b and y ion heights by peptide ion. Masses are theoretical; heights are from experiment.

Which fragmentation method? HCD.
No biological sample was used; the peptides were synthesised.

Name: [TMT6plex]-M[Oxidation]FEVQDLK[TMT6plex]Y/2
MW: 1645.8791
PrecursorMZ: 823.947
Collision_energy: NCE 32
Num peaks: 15
377.206 19 b1
524.274 6 b2
539.339 31 y2
652.423 100 y3
653.317 15 b3
733.410 36 b8²⁺
752.385 11 b4
767.450 31 y4
880.444 7 b5
895.509 32 y5
994.577 33 y6
995.471 22 b6
1108.555 7 b7
1123.620 21 y7
1270.688 35 y8

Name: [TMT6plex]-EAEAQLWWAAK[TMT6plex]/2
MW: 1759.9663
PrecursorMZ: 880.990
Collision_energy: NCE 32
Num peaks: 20
359.213 59 b1
376.276 76 y1
430.250 23 b2
447.313 64 y2
518.350 79 y3
559.292 57 b3
630.330 39 b4
704.429 87 y4
758.388 77 b5
871.472 100 b6
890.509 67 y5
1003.593 36 y6
1057.552 56 b7
1131.651 19 y7
1202.688 26 y8
1243.631 25 b8
1314.668 24 b9
1331.731 12 y9
1385.705 15 b10
1402.768 20 y10

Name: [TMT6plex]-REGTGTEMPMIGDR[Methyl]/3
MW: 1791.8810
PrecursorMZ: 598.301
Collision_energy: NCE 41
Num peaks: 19
189.135 100 y1
193.639 4 b1²⁺
351.684 8 y6²⁺
361.183 21 y3
386.271 6 b1
416.230 12 b6²⁺
474.267 45 y4
480.751 94 b7²⁺
546.271 23 b8²⁺
572.335 22 b3
594.798 13 b9²⁺
605.308 38 y5
660.318 10 b10²⁺
702.360 84 y6
831.452 7 b6
833.401 9 y7
960.495 32 b7
962.443 5 y8
1091.535 8 b8

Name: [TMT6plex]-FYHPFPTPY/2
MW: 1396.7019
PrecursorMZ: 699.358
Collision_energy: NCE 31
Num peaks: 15
279.134 100 y2
377.239 6 b1
380.182 6 y3
387.710 7 b4²⁺
461.245 30 b5²⁺
477.234 14 y4
509.771 2 b6²⁺
540.302 26 b2
560.295 12 b7²⁺
624.303 2 y5
677.361 98 b3
721.356 6 y6
774.414 11 b4
921.482 54 b5
1119.583 7 b7

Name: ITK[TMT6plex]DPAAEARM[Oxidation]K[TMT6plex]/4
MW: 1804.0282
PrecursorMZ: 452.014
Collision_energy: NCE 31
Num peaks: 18
215.139 8 b2
341.194 1 y7³⁺
344.216 14 b4²⁺
373.544 23 y8³⁺
375.728 11 y4²⁺
376.276 4 y1
392.742 2 b5²⁺
411.887 2 y9³⁺
428.260 2 b6²⁺
440.250 5 y5²⁺
475.768 26 y6²⁺
511.287 30 y7²⁺
530.973 30 y10³⁺
559.813 100 y8²⁺
564.655 38 y11³⁺
572.397 2 b3
617.327 10 y9²⁺
687.424 18 b4

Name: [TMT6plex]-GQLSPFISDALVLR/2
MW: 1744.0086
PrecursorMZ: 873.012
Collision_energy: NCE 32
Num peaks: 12
175.119 33 y1
287.192 11 b1
415.250 44 b2
528.334 44 b3
571.393 100 y5
615.366 67 b4
859.488 22 b6
972.572 11 b7
1130.657 56 y10
1174.631 44 b9
1217.689 33 y11
1330.773 11 y12

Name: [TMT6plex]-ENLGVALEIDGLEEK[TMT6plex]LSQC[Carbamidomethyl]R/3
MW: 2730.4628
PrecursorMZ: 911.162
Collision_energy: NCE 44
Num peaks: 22
175.119 23 y1
335.150 7 y2
359.213 41 b1
463.208 6 y3
473.256 63 b2
510.795 5 y6²⁺
550.240 14 y4
586.340 25 b3
643.361 100 b4
663.324 10 y5
724.890 9 y10²⁺
742.430 72 b5
813.467 59 b6
926.551 15 b7
1020.582 10 y6
1055.593 14 b8
1149.625 10 y7
1278.667 5 y8
1283.704 4 b10
1340.726 3 b11
1448.773 16 y10
1563.800 5 y11

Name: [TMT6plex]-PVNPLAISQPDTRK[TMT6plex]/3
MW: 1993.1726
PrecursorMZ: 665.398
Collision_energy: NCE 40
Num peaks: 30
266.692 2 y2²⁺
317.216 88 y3²⁺
327.223 4 b1
376.276 64 y1
423.256 9 y5²⁺
426.291 37 b2
530.801 4 y7²⁺
540.334 100 b3
587.343 6 y8²⁺
622.862 5 y9²⁺
633.424 53 y3
637.387 7 b4
679.404 5 y10²⁺
727.930 24 y11²⁺
750.471 27 b5
784.952 7 y12²⁺
821.508 39 b6
834.486 4 y13²⁺
845.504 20 y5
934.592 12 b7
973.563 6 y6
1021.624 5 b8
1060.595 28 y7
1149.683 5 b9
1173.679 26 y8
1244.716 18 y9
1246.736 5 b10
1357.800 4 y10
1361.763 3 b11
1454.853 21 y11

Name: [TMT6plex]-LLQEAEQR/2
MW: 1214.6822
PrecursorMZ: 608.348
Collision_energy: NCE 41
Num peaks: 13
175.119 59 y1
303.178 100 y2
343.254 64 b1
432.220 5 y3
456.338 52 b2
503.257 40 y4
584.397 53 b3
632.300 11 y5
713.440 75 b4
760.358 18 y6
784.477 40 b5
873.442 42 y7
913.519 30 b6

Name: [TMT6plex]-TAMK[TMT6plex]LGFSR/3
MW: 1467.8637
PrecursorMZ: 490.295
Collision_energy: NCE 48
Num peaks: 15
175.119 100 y1
262.151 15 y2
331.218 37 b1
402.255 63 b2
409.219 7 y3
445.780 64 b4²⁺
466.241 28 y4
468.795 3 y6²⁺
502.322 14 b5²⁺
530.833 24 b6²⁺
533.295 31 b3
569.834 6 y8²⁺
579.325 20 y5
604.367 2 b7²⁺
936.583 2 y6

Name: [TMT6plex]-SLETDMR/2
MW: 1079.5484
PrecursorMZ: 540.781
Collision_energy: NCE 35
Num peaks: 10
175.119 28 y1
306.159 100 y2
317.202 5 b1
421.186 1 y3
430.286 5 b2
522.234 3 y4
559.329 8 b3
660.377 4 b4
775.404 61 b5
906.444 8 b6

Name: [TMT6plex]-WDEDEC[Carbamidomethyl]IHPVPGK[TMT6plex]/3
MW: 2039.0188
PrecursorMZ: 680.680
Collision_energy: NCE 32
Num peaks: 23
265.679 14 y3²⁺
363.739 1 y5²⁺
376.276 5 y1
416.250 2 b1
432.269 9 y6²⁺
433.297 3 y2
530.350 100 y3
531.276 4 b2
568.826 2 y8²⁺
629.418 9 y4
633.347 5 y9²⁺
657.785 43 b8²⁺
660.319 3 b3
706.311 9 b9²⁺
726.471 69 y5
755.382 2 y11²⁺
755.845 18 b10²⁺
775.346 11 b4
863.530 3 y6
904.389 11 b5
1064.419 29 b6
1177.503 41 b7
1314.562 7 b8

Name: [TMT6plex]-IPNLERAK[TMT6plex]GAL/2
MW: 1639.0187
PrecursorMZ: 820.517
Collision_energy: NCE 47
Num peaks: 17
343.254 100 b1
422.782 2 y6²⁺
440.307 3 b2
476.793 2 b6²⁺
554.350 14 b3
617.418 26 y4
649.393 6 y10²⁺
667.434 5 b4
688.456 23 y5
796.477 6 b5
844.557 14 y6
952.578 3 b6
973.599 4 y7
1023.615 2 b7
1086.683 2 y8
1200.726 2 y9
1297.779 36 y10

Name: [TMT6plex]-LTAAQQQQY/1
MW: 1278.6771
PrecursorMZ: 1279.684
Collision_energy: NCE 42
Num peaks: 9
182.081 3 y1
310.140 1 y2
343.254 77 b1
444.302 100 b2
515.339 92 b3
586.376 53 b4
714.435 26 b5
842.493 7 b6
970.552 1 b7